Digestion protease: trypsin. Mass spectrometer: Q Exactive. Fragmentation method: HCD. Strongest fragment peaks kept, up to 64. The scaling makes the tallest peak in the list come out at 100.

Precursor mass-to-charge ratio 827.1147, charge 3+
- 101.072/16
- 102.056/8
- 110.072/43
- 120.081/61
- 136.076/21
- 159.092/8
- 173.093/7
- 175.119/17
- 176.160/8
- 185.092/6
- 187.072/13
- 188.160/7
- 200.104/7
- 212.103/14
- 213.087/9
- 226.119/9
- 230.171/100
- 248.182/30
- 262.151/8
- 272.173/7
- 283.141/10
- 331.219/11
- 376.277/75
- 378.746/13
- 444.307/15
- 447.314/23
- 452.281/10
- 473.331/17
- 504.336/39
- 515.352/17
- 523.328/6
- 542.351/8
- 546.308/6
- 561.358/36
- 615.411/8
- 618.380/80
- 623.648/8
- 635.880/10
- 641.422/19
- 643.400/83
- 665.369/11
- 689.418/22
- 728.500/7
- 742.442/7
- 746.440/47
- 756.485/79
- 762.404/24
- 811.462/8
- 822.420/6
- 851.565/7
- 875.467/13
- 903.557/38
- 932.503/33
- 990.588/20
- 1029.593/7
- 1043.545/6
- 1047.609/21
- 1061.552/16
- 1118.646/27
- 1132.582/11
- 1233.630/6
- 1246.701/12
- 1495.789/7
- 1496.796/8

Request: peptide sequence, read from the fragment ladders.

The precursor is at m/z 827.1147, its charge is 3+, and its neutral mass is 2478.322 Da.

y series, C-terminal end first, starting from the mass of water plus a proton (19.018):
y1 376.277: +357.259 = K(+229.16)
y2 447.314: +71.037 = A
y3 504.336: +57.022 = G
y4 561.358: +57.022 = G
y5 618.380: +57.022 = G
y6 689.418: +71.038 = A
y7 746.440: +57.022 = G
y? 932.503: +186.063 = perhaps W, or A + D, or E + G (order unknown)
y? 1061.552: +129.049 = E
y? 1132.582: +71.030 = A
y? 1233.630: +101.048 = T
Interval from the last y ion to the full peptide (MH+): 1245.70 = an unread stretch

The b series goes from the N-terminus, and its starting value is a proton (1.007):
b1 331.219: +330.212 = T with the terminal +229.16
b2 444.307: +113.088 = L/I
b4 643.400: +199.093 = perhaps A + Q (order unknown)
b5 756.485: +113.085 = L/I
b6 903.557: +147.072 = F
b7 990.588: +87.031 = S
b8 1047.609: +57.021 = G
b9 1118.646: +71.037 = A
b10 1246.701: +128.055 = Q

Partial sequence: [+229.1629]-TL(199.093 Da)LFSGAQTAE(186.063 Da)GAGGGAK[+229.1629]. L = Leu or Ile.

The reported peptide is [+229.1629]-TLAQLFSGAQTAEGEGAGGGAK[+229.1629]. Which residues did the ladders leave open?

199.093 Da is AQ, whose residues add up to 199.096.
186.063 Da is GE, whose residues add up to 186.064.
Its calculated mass is 2478.312 Da, and the precursor gives 2478.322.

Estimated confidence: almost certain
Fragment annotation:
376.277: y1
447.314: y2
504.336: y3
561.358: y4
618.380: y5
689.418: y6
746.440: y7
932.503: y9
1061.552: y10
1132.582: y11
1233.630: y12
331.219: b1
444.307: b2
643.400: b4
756.485: b5
903.557: b6
990.588: b7
1047.609: b8
1118.646: b9
1246.701: b10
1043.545: y10-H2O
1029.593: b8-H2O
173.093: internal-TA
187.072: internal-EG
200.104: internal-AQ
101.072: Q immonium
102.056: E immonium
120.081: F immonium
230.171: whole tag